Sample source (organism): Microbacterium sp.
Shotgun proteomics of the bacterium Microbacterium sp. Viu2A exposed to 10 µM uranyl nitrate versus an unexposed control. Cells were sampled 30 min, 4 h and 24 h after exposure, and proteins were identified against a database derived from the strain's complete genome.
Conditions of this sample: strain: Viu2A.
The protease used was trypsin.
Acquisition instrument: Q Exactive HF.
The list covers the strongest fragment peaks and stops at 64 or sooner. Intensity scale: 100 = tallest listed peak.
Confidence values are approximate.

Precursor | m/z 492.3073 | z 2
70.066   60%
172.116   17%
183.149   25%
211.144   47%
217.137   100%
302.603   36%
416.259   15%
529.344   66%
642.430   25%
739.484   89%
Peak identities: 416.259: y4, 529.344: y5, 642.430: y6, 739.484: y7, 217.137: a2, 183.149: internal IP-CO, 211.144: internal IP, 70.066: imm(P)
Ranking:
1) MIPLIGALR (prob. 0.99)
Modifications: none
Formula: C45H82N12O10S
Calculated monoisotopic mass: 982.5998 Da
Observed mass: 982.600 Da